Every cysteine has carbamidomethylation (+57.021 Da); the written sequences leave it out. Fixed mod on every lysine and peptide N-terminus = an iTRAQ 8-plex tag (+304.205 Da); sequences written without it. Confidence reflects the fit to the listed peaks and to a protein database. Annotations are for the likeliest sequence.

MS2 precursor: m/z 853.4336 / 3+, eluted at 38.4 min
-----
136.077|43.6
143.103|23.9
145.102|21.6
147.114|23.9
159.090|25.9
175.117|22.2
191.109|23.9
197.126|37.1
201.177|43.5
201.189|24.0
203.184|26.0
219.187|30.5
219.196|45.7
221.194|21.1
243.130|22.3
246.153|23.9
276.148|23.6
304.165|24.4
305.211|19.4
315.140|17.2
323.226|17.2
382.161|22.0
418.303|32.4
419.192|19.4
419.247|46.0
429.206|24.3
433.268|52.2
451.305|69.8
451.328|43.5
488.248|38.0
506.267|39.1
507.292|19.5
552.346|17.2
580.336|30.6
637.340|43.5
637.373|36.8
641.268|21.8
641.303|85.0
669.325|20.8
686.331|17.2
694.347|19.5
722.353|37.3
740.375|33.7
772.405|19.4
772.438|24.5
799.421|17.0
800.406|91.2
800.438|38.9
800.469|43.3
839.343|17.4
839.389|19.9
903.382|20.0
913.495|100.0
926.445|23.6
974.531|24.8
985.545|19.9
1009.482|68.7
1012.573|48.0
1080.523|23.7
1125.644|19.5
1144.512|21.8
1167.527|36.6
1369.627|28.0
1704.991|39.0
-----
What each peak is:
  913.495 b_5
  641.303 y_5
  433.268 b_1
  1012.573 b_6
  136.077 imm Y
  800.438 b_4
  637.373 b_3
  1167.527 y_11-CH4SO
  580.336 b_2
  1369.627 y_13-CH4SO
  246.153 y_2
  175.117 y_1
  1144.512 y_10
  1125.644 b_7
  305.211 tag ion
  552.346 a_2
What it could be:
1. QFGYIVLTTSAGIM(+15.99)DHEEAR: 0.99
Modified residues: oxidation on M14 | Molecular formula: C105[13C]7H176N29[15N]O36S | Mass error: +0.0 ppm | Backbone bonds with an ion: 11 of 19 | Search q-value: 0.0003 | Observed mass: 2557.279 Da | Residues the ladder does not order: T8-S10, A11-D15, H16-E18

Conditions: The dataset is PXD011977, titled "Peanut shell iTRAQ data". The sample was taken from Arachis hypogaea. Conditions of this sample: run type: fraction series; material: shell; extract: high-pH reversed-phase peptide fraction; itraq channels: mixed treatment conditions. Digestion of the proteins employed trypsin. These spectra were measured on TripleTOF 5600.